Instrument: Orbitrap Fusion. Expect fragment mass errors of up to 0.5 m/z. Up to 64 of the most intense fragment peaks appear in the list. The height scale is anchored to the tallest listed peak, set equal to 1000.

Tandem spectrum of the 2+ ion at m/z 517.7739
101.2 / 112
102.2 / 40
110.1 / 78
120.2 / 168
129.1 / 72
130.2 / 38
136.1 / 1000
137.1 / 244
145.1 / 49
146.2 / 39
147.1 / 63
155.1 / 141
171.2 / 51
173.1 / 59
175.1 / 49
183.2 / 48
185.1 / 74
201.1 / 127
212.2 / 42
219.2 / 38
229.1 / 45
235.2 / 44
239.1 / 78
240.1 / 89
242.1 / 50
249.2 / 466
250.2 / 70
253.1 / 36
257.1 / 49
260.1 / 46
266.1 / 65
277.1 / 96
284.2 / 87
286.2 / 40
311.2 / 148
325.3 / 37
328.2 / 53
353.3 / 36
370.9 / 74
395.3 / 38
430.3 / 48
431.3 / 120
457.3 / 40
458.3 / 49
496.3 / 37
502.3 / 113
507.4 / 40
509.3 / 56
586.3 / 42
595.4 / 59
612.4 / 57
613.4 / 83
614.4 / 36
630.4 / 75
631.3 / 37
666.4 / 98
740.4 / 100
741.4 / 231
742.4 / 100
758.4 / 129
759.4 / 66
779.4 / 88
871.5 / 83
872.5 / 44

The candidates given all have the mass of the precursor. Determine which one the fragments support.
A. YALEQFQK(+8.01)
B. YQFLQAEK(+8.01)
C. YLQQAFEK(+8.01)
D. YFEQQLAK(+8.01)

Answer: C
b and y ions matched to peaks: 4 for A, 4 for B, 8 for C and 4 for D.

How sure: 0.99
Identified fragments:
imm F	120.2
y1	155.1
a2	249.2
y2-H2O	266.1
b2	277.1
y2	284.2
y3	431.3
y4	502.3
b5-H2O	586.3
y5-H2O	612.4
y5-NH3	613.4
y5-NH3 M+1	614.4
y5	630.4
y5 M+1	631.3
y6-H2O	740.4
y6-NH3	741.4
y6-NH3 M+1	742.4
y6	758.4
y6 M+1	759.4
y7	871.5
y7 M+1	872.5